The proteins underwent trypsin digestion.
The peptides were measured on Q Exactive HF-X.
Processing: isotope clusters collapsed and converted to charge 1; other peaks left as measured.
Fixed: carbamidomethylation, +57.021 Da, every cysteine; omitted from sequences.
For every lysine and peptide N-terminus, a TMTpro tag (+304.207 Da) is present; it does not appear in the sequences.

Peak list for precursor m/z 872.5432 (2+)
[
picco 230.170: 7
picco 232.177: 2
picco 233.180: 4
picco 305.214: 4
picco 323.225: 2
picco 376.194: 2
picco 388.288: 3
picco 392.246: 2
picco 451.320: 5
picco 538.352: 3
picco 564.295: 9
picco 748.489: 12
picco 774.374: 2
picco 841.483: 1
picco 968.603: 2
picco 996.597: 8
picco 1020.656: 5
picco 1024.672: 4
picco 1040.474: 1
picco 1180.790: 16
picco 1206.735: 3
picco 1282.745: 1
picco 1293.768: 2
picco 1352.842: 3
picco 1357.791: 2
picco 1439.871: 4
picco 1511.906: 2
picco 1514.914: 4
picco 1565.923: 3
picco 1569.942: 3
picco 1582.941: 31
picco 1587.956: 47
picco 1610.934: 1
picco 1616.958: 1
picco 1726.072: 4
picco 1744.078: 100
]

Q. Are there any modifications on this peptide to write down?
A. No.

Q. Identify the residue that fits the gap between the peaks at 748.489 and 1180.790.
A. The interval measures 432.301 and matches lysine (K) with a TMTpro tag, residue mass 432.302.

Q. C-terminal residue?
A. K, that is, lysine.

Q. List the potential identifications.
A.
#1 SGDKPLSK (prob. 0.99)

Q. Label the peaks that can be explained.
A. 1744.078 prec, 1180.790 y5, 748.489 y4, 564.295 b3, 996.597 b4, 451.320 y1, 305.214 cleaved tag, 538.352 y2, 1352.842 y7, 1206.735 b6, 392.246 b1, 968.603 a4, 1293.768 b7

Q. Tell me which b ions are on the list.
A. b1, b3, b4, b6 and b7.

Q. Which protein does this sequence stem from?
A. Eukaryotic translation initiation factor 2A (EIF2A, A0A9F2R8H9), residues 475 to 482.